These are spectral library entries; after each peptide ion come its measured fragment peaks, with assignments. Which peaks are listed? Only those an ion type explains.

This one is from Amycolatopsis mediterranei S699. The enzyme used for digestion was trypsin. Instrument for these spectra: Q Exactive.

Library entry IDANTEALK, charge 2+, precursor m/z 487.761
- 86.097 | 100 <imm L/I>,
- 861.429 | 22 <y8>,
- 229.118 | 21 <b2>,
- 746.402 | 21 <y7>,
- 201.123 | 15 <a2>,
- 331.232 | 7 <y3>,
- 147.112 | 5 <y1>,
- 129.102 | 5 <y1-H2O>,
- 84.045 | 5 <imm E-H2O>,
- 675.364 | 5 <y6>,
- 102.055 | 5 <imm E>,
- 497.238 | 4 <b5-H2O>,
- 561.324 | 4 <y5>,
- 84.081 | 3 <imm K-NH3>,
- 260.197 | 3 <y2>,
- 130.086 | 3 <y1-NH3>,
- 302.135 | 2 <internal-TEA>,
- 416.175 | 2 <internal-ANTE>,
- 159.077 | 2 <internal-DA-CO>,
- 88.040 | 2 <imm D>,
- 460.277 | 2 <y4>,
- 843.418 | 2 <y8-H2O>,
- 74.060 | 2 <imm T>,
- 187.071 | 2 <internal-DA>,
- 658.340 | 2 <y6-NH3>,
- 729.378 | 2 <y7-NH3>,
- 300.155 | 2 <b3>,
- 301.113 | 2 <internal-DAN>,
- 216.098 | 2 <internal-NT>,
- 698.303 | 1 <b7-NH3>,
- 697.316 | 1 <b7-H2O>,
- 231.098 | 1 <internal-TE>
P(correct): 99%